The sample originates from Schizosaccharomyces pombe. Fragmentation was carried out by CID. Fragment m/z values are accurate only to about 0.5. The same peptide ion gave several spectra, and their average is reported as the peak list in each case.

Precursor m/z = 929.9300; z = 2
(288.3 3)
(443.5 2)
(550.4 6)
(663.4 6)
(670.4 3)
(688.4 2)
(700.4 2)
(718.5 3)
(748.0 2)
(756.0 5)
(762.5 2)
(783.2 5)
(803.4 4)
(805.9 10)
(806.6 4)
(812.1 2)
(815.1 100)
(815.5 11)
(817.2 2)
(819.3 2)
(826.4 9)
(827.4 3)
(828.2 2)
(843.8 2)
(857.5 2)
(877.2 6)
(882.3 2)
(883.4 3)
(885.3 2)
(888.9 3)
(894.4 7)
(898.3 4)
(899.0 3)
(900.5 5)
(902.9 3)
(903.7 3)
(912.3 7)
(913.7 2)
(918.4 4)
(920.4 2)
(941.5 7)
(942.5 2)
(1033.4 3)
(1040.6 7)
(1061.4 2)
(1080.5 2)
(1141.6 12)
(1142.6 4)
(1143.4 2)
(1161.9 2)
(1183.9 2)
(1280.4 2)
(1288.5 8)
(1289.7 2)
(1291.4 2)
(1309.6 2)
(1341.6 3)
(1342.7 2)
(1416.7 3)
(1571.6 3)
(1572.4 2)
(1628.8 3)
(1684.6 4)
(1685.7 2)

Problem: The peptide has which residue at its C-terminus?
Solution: Arginine (R)

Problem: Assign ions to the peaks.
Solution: y(2) = 288.3, y(4) = 550.4, y(5) = 663.4, y(6) = 826.4, y(7) = 941.5, y(8) = 1040.6, y(9) = 1141.6, y(10) = 1288.5, y(11) = 1416.7, y(13) = 1628.8, y(13)++ = 815.1, b(6) = 718.5, b(7) = 819.3, b(8) = 918.4, b(9) = 1033.4, b(11) = 1309.6, b(13) = 1571.6, b(14) = 1684.6, y(13)-H2O++ = 805.9, b(6)-H2O = 700.4, b(8)-H2O = 900.5, y(6) iso1 = 827.4, y(7) iso1 = 942.5, y(9) iso1 = 1142.6, y(10) iso1 = 1289.7, b(13) iso1 = 1572.4, b(14) iso1 = 1685.7

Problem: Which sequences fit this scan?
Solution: TEPDQFTVDYIM[Oxidation]DLR, near certain